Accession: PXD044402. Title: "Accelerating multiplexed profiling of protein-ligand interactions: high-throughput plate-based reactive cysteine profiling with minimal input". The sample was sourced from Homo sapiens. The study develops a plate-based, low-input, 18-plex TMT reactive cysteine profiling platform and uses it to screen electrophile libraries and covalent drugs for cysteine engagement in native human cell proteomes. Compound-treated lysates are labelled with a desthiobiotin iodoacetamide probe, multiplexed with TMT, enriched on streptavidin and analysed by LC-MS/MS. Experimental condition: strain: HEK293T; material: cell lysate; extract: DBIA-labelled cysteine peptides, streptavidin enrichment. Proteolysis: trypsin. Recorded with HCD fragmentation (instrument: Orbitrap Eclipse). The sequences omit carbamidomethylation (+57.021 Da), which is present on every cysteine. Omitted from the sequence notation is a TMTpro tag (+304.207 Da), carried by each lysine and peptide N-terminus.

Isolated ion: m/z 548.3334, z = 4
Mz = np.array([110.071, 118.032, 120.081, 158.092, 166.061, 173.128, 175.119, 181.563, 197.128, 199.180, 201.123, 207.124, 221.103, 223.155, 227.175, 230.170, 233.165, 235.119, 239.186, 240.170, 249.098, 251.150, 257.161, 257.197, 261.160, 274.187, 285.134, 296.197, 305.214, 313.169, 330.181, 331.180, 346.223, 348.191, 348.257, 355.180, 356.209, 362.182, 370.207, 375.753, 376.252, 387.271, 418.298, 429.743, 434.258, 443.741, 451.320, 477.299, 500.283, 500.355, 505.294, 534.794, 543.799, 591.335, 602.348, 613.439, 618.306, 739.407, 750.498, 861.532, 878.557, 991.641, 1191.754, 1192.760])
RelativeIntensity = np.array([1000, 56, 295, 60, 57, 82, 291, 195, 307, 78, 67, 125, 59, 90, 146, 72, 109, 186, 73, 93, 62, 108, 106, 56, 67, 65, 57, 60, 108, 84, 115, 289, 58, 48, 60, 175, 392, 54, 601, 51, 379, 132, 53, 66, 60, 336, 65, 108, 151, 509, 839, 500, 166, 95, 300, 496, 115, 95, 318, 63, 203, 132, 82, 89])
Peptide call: AEPHFLSILQHLLLVR, probability 99%
Mods: only the fixed ones; Share of listed intensity explained: 78%; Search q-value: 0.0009; Source protein: Protein diaphanous homolog 1 (DIAPH1, O60610); Measured neutral mass: 2189.304 Da; Residues whose order the peaks leave open: none
Assigned peaks: 110.071 is imm(H), 120.081 is imm(F), 158.092 is y1-NH3+, 173.128 is internal-LS-CO, 175.119 is y1+, 199.180 is internal-IL-CO, 201.123 is internal-LS, 207.124 is internal-PH-CO, 223.155 is internal-HL-CO, 227.175 is internal-IL, 233.165 is internal-FL-CO, 235.119 is internal-PH, 251.150 is internal-HL, 257.161 is y2-NH3+, 261.160 is internal-FL, 274.187 is y2+, 285.134 is internal-HF, 305.214 is whole tag, 330.181 is internal-FLS-H2O, 348.191 is internal-FLS, 348.257 is a1+, 370.207 is b4++, 375.753 is y6++, 376.252 is b1+, 387.271 is y3+, 443.741 is b5++, 477.299 is a2+, 500.283 is b6++, 500.355 is y4+, 505.294 is b2+, 534.794 is b7-H2O++, 543.799 is b7++, 591.335 is b8-H2O++, 602.348 is b3+, 613.439 is y5+, 739.407 is b4+, 750.498 is y6+, 861.532 is y7-NH3+, 878.557 is y7+, 991.641 is y8+, 1191.754 is y10+, 1192.760 is y10+ 13C